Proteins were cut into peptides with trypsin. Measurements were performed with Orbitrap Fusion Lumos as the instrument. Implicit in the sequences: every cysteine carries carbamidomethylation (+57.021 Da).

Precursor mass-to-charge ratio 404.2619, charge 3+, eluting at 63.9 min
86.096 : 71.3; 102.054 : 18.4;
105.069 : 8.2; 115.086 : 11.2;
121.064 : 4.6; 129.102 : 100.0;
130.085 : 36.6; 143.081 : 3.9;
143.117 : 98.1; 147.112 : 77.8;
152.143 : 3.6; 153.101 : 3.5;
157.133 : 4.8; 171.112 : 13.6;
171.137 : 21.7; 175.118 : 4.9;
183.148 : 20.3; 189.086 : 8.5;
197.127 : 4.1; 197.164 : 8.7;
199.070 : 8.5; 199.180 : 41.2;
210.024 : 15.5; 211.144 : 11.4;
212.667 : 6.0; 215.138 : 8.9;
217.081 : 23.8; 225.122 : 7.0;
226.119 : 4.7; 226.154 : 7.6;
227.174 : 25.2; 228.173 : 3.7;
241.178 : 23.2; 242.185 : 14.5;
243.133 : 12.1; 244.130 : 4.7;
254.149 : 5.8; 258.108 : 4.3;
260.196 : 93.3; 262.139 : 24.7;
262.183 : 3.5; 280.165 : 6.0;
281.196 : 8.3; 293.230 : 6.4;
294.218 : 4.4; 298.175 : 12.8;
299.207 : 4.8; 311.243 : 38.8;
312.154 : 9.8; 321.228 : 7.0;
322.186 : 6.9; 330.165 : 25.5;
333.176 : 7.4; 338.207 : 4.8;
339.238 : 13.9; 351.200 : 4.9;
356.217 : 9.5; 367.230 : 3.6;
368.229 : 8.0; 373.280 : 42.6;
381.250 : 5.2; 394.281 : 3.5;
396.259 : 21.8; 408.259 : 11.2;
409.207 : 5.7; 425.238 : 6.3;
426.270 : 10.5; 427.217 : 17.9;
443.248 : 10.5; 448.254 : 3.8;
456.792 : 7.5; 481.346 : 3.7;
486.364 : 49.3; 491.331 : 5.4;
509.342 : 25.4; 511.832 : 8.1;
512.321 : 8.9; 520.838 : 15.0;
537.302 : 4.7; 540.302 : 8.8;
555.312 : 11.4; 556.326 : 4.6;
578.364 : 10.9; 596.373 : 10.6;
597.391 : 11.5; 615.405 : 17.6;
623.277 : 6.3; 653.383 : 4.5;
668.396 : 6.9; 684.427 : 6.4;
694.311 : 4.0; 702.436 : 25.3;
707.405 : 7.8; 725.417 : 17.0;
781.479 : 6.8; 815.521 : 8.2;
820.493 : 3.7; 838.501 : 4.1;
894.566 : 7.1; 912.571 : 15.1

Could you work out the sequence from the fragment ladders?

A neutral mass of 1209.764 Da follows from the precursor at m/z 404.2619 with charge 3+.

y ions in order from the C-terminus, measured from water plus a proton (19.018):
y1 147.112: +128.094 = K
y2 260.196: +113.084 = L/I
y3 373.280: +113.084 = L/I
y4 486.364: +113.084 = L/I
y5 615.405: +129.041 = E
y6 702.436: +87.031 = S
y7 815.521: +113.085 = L/I
y8 912.571: +97.050 = P
What remains between the final y ion and the whole peptide (MH+)? 298.20 = a gap of unknown composition

b ladder, read from the N-terminal end, beginning with a proton (1.007):
b2 171.112: +170.105 = a mass that would fit A + V, or G + L/I
b3 299.207: +128.095 = K
b4 396.259: +97.052 = P
b5 509.342: +113.083 = L/I
b6 596.373: +87.031 = S
b7 725.417: +129.044 = E
b8 838.501: +113.084 = L/I
From: last b ion; to: whole peptide (MH+ - H2O); difference: 354.26 = a gap of unknown composition

These singly charged ions give only part of the sequence: [170.105 Da]KPLSELLLK. Leu and Ile weigh the same, so both are written L.

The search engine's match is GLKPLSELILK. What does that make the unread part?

Gap 170.105 -> GL (170.106)
The whole peptide comes to 1209.770 Da, against 1209.764 measured.

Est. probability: 99%
Ion assignments: 86.096 immonium L/I; 102.054 immonium E; 129.102 y1-H2O; 130.085 y1-NH3; 143.117 a2; 147.112 y1; 153.101 b2-H2O; 171.112 b2; 183.148 int(PL-CO); 189.086 int(SE-CO); 199.070 int(SE-H2O); 199.180 int(LI-CO); 211.144 int(PL); 215.138 int(EL-CO); 217.081 int(SE); 225.122 int(EL-H2O); 226.154 int(KP); 227.174 int(LI); 242.185 y2-H2O; 243.133 int(EL); 260.196 y2; 280.165 int(PLS-H2O); 281.196 b3-H2O; 298.175 int(PLS); 299.207 b3; 312.154 int(LSE-H2O); 330.165 int(LSE); 338.207 int(ELI-H2O); 339.238 int(LKP); 356.217 int(ELI); 373.280 y3; 396.259 b4; 426.270 int(KPLS); 427.217 int(PLSE); 443.248 int(LSEL); 456.792 y8²⁺; 481.346 a5; 486.364 y4; 491.331 b5-H2O; 509.342 b5; 511.832 y9-H2O²⁺; 512.321 y9-NH3²⁺; 520.838 y9²⁺; 540.302 int(PLSEL); 578.364 b6-H2O; 596.373 b6; 597.391 y5-H2O; 615.405 y5; 653.383 int(PLSELI); 684.427 y6-H2O; 702.436 y6; 707.405 b7-H2O; 725.417 b7; 815.521 y7; 820.493 b8-H2O; 838.501 b8; 894.566 y8-H2O; 912.571 y8